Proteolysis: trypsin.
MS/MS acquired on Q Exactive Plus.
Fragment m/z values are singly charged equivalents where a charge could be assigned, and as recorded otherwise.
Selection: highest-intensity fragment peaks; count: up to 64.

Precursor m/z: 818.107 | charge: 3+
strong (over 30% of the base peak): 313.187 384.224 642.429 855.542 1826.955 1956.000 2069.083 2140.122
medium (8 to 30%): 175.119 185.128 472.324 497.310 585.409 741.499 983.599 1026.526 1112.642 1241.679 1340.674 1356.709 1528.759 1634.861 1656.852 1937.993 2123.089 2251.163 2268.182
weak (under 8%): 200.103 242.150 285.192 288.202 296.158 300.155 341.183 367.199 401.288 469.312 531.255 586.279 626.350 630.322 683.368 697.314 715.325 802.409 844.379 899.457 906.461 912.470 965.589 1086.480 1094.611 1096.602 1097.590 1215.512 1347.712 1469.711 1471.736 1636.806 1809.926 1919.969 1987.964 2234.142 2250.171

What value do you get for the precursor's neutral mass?
A neutral mass of 2451.299 Da follows from (m/z − 1.00728) × 3.

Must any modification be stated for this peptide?
Yes, report deamidation on N12.

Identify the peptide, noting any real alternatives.
ALQAIEGLKGDN[Deamidated]EEQNVGIALLR (near certain)

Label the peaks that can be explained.
y6 (642.429), y20 (2140.122), y18 (1956.000), y8 (855.542), y17 (1826.955), b3 (313.187), y19 (2069.083), b4 (384.224), y7 (741.499), y15 (1656.852), y14 (1528.759), y18-18 (1937.993), y4 (472.324), y11 (1241.679), y10 (1112.642), y21-17 (2251.163), y12 (1356.709), b2 (185.128), y9 (983.599), y1 (175.119), y21 (2268.182), y20-17 (2123.089), b13 (1340.674), b5 (497.310), y5 (585.409), y17-17 (1809.926), int(QA) (200.103), int(LQ) (242.150), y3 (401.288), int(IEG) (300.155), a5 (469.312), b7 (683.368), b14 (1469.711), y21-18 (2250.171), b3-17 (296.158), b6 (626.350), y2 (288.202), b11 (1096.602), y13 (1471.736), b4-17 (367.199), a3 (285.192)